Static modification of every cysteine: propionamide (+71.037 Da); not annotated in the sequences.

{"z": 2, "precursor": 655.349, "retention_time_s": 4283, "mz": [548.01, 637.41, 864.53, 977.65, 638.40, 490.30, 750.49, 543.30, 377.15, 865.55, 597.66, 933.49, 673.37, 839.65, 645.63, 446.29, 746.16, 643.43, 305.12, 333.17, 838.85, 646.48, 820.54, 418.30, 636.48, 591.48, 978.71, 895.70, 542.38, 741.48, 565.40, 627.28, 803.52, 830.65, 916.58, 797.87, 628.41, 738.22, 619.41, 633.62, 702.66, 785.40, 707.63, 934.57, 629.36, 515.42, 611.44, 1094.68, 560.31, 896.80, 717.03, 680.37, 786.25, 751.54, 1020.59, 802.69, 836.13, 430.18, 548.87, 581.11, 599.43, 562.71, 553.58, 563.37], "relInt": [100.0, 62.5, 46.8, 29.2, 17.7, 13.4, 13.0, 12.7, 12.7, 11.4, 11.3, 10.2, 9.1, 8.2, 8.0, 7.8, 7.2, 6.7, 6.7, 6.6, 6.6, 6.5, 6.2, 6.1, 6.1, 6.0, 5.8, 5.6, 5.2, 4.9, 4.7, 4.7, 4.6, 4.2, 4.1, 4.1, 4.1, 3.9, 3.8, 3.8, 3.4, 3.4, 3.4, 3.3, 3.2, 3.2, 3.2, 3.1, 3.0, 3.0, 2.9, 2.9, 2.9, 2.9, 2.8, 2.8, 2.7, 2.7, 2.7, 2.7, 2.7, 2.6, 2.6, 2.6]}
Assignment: GAGFINIFLSDR
Confidence: near certain
Mods: none
Calculated mass: 1308.6826 Da
Residues whose order the peaks leave open: G1-F4, D11-R12
Peak assignments: {"y3+": 377.15, "y4+": 490.30, "y5+": 637.41, "y6+": 750.49, "y7+": 864.53, "y8+": 977.65, "b4+": 333.17, "b5+": 446.29, "b6+": 560.31, "b7+": 673.37, "b8+": 820.54, "b9+": 933.49, "b10+": 1020.59, "y5-H2O+": 619.41, "b6-H2O+": 542.38, "b6-NH3+": 543.30, "b8-NH3+": 803.52, "b9-NH3+": 916.58, "a4+": 305.12, "a5+": 418.30, "y5+ isotope": 638.40, "y6+ isotope": 751.54, "y7+ isotope": 865.55, "b9+ isotope": 934.57, "y8+ isotope": 978.71}

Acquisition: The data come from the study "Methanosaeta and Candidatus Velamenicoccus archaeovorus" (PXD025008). Sample conditions: run type: fraction series; organism: Methanosaeta and Candidatus Velamenicoccus archaeovorus (enrichment culture); material: cells; medium: methanogenic medium with limonene as carbon source; extract: 10 000 S pellet (10kS cells); fraction: gel slice 02. Protein digestion was performed with trypsin. For these measurements the instrument was LTQ Orbitrap Velos and fragmentation was done by CID. Expect fragment mass errors of up to 0.5 m/z.